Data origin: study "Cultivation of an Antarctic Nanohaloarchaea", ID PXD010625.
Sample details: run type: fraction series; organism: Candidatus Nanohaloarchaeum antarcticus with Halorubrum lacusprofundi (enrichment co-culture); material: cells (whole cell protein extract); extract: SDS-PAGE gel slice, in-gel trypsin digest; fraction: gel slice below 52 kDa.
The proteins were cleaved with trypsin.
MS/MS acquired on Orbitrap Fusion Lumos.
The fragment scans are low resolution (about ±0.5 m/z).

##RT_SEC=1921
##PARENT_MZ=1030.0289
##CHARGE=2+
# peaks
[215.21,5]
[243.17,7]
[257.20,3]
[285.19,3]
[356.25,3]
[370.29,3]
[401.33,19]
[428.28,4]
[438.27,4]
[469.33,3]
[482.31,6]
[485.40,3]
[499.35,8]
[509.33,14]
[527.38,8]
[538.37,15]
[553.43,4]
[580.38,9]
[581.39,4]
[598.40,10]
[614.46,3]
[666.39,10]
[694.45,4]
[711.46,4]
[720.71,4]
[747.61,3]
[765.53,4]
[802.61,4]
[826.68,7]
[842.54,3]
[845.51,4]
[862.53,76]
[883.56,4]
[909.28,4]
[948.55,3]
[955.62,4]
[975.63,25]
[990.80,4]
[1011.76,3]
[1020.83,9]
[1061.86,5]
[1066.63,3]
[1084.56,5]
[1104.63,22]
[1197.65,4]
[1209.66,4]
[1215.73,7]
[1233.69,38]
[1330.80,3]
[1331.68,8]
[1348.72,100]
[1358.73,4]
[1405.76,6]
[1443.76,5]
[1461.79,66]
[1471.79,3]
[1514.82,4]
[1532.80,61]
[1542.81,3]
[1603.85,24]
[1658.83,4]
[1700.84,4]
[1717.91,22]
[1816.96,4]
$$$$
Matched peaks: 215.21 is a2+; 243.17 is b2+; 401.33 is y3+; 428.28 is a4+; 438.27 is b4-H2O+; 499.35 is a5+; 509.33 is b5-H2O+; 527.38 is b5+; 538.37 is y4+; 580.38 is b6-H2O+; 598.40 is b6+; 666.39 is y5+; 694.45 is b7-NH3+; 711.46 is b7+; 765.53 is y6+; 802.61 is y14++; 845.51 is y7-NH3+; 862.53 is y7+; 909.28 is y16++; 955.62 is b9+; 975.63 is y8+; 1020.83 is prec-H2O++; 1066.63 is b10-H2O+; 1084.56 is b10+; 1104.63 is y9+; 1197.65 is b11+; 1215.73 is y10-H2O+; 1233.69 is y10+; 1330.80 is y11-H2O+; 1331.68 is y11-NH3+; 1348.72 is y11+; 1443.76 is y12-H2O+; 1461.79 is y12+; 1514.82 is y13-H2O+; 1532.80 is y13+; 1603.85 is y14+; 1658.83 is b15+; 1700.84 is y15-NH3+; 1717.91 is y15+; 1816.96 is y16+
Candidate: ELVNAAIDEELPVQHPER
Posterior probability: 99%
Elemental formula: C89H143N25O31; Theoretical neutral mass: 2058.0382 Da; Precursor neutral mass: 2058.043 Da; Residues the ladder does not order: E1-L2, P16-R18